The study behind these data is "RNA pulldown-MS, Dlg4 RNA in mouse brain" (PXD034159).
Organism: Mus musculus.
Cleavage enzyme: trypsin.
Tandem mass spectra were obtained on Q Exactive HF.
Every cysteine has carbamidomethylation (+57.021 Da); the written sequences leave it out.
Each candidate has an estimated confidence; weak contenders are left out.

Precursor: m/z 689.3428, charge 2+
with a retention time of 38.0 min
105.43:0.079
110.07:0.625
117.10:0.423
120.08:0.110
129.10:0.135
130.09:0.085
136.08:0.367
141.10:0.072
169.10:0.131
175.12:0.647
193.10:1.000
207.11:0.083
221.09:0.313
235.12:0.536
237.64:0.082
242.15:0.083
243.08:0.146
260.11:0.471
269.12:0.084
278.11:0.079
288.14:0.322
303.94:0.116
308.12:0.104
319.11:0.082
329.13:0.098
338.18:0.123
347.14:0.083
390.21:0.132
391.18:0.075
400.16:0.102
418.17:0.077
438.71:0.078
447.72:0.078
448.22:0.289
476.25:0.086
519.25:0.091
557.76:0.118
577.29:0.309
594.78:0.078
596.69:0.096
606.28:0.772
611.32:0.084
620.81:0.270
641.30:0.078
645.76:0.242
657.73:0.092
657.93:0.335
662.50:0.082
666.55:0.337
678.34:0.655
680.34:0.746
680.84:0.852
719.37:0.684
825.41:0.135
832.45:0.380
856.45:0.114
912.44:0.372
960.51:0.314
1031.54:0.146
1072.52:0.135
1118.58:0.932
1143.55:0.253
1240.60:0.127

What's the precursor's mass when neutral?
A neutral mass of 1376.671 Da follows from (m/z − 1.00728) × 2.

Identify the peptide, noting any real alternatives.
1) VCSAQLISESQR | 99%

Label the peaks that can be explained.
y1 = 175.12, int QL = 242.15, b2 = 260.11, int CSA = 319.11, b3-H2O = 329.13, b3 = 347.14, y3 = 390.21, b4-H2O = 400.16, b4 = 418.17, y4 = 519.25, y5 = 606.28, b6-H2O = 641.30, precursor-H2O 2+ = 680.34, precursor-H2O 2+ 13C = 680.84, y6 = 719.37, y7 = 832.45, y8 = 960.51, y9 = 1031.54, y10 = 1118.58

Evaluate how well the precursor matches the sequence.
A theoretical m/z of 689.3432 puts the error at -0.6 ppm.

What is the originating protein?
Zinc finger matrin-type protein 4 (Zmat4, Q8BZ94), residues 18 to 29.

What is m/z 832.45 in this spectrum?
Peak at m/z 832.45, assigned y7: the last 7 residues (LISESQR), charge 1+.